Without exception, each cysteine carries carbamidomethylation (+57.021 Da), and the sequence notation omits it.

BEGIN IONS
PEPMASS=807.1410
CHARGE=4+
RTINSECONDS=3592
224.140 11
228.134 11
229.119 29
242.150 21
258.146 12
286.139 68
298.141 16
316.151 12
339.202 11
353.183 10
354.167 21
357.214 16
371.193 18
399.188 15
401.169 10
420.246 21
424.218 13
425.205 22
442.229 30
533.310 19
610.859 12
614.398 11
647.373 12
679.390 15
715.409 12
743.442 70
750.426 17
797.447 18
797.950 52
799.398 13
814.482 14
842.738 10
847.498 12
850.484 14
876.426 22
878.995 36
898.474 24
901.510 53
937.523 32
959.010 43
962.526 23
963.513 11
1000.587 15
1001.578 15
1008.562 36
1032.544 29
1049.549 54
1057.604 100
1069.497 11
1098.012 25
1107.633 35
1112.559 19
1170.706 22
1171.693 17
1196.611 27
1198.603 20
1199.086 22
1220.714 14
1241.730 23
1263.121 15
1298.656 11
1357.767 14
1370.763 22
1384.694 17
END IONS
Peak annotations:
228.134: internal VAG
258.146: a3
286.139: b3
298.141: internal VDT-H2O
316.151: internal VDT
401.169: internal DAVD
533.310: y5
610.859: y12++
679.390: y13++
743.442: y7
750.426: y15++
799.398: y23+++
850.484: y17++
878.995: y18++
937.523: y9
959.010: y19++
1008.562: y10
1032.544: y20++
1107.633: y11
1112.559: y21++
1220.714: y12
1357.767: y13
Best match: VDAVDTTGAGDCFCGSLAAHLVAGHPISASIR
Confidence: 90%
Modified residues: only the fixed ones
Formula: C136H217N41O46S2
Calculated mass: 3224.5343 Da
Precursor mass error: +0.2 ppm
Matched intensity: 37%
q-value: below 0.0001
Precursor neutral mass: 3224.535 Da
Residues whose order the peaks leave open: V1-A3, V4-A9, G10-D11, S16-L17, G24-H25, P26-I27, S28-R32
Further peaks fit a co-eluting peptide: QLEAIGVSAEVINLR [z=2] - b2 242.150, b3 371.193, b4 442.229, y5 614.398, y7 814.482, y8 901.510, y10 1057.604, y12 1241.730, y13 1370.763

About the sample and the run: Protease: trypsin. These are HCD spectra.